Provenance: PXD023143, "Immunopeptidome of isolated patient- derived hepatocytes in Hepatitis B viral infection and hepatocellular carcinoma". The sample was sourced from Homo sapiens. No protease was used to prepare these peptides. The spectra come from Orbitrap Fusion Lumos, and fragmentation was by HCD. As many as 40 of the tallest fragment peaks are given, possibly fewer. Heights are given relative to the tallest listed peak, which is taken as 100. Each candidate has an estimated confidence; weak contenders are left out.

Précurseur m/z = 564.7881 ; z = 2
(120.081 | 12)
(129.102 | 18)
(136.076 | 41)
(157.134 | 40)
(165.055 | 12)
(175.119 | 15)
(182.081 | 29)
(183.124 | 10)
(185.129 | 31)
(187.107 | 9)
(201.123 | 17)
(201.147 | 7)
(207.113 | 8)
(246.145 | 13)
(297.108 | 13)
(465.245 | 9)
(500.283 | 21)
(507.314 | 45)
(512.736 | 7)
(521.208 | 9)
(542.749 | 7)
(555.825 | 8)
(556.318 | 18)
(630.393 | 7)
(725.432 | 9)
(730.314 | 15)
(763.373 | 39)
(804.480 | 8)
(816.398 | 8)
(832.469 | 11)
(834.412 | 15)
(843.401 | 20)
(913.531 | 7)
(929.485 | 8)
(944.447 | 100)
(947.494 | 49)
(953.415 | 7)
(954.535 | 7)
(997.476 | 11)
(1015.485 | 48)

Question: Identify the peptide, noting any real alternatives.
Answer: LATLRNYDY [very high]

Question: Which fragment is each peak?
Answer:
  136.076 Y immonium
  157.134 a2
  182.081 y1
  185.129 b2
  297.108 y2
  465.245 b8-H2O 2+
  730.314 y5
  832.469 b7
  843.401 y6
  929.485 b8-H2O
  944.447 y7
  947.494 b8
  997.476 y8-H2O
  1015.485 y8

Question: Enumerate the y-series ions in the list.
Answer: y1, y2, y5, y6, y7 and y8.

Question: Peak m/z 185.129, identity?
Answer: The peak at m/z 185.129 is b2: the first 2 residues (LA), charge 1+.

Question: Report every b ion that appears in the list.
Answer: b2, b7 and b8.